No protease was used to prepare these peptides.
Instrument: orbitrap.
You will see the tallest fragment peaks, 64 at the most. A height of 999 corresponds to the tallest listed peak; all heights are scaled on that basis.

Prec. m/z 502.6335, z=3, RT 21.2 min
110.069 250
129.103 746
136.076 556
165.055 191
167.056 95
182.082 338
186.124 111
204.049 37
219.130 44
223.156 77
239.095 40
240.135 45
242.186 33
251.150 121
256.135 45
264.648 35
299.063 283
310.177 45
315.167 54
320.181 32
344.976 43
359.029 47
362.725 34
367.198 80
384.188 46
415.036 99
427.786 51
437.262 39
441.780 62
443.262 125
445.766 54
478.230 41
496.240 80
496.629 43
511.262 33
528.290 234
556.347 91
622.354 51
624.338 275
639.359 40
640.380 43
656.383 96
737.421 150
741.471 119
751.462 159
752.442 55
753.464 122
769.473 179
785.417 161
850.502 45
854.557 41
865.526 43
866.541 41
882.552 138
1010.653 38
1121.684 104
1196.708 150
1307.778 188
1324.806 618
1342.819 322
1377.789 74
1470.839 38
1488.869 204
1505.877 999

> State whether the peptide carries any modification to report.
None.

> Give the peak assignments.
immonium Y 136.076 | y1 182.082 | int GK 186.124 | b2-NH3 240.135 | int KL 242.186 | b4-NH3 2+ 256.135 | b4 2+ 264.648 | y2 310.177 | int KEG 315.167 | b5-NH3 2+ 320.181 | y3 367.198 | b7 2+ 441.780 | int KEGK 443.262 | y4-H2O 478.230 | y4 496.240 | p-H2O 3+ 496.629 | b4-NH3 511.262 | b4 528.290 | y5 624.338 | b5-NH3 639.359 | b5 656.383 | y6 737.421 | a6 741.471 | b6-H2O 751.462 | b6-NH3 752.442 | b6 769.473 | y7 850.502 | a7 854.557 | b7-NH3 865.526 | b7 882.552 | b8 1010.653 | b9-H2O 1121.684 | b10 1196.708 | b11-NH3 1307.778 | b11 1324.806 | y11 1377.789 | p 1505.877

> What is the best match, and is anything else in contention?
KQRDKLIKEGKY
Assignment confidence: almost certain
Looks chimeric with: HLLKKHDI, charge 2, m/z 502.31; its peaks: b2 251.150 | y3 384.188 | y5 640.380 | y6 753.464 | y7 866.541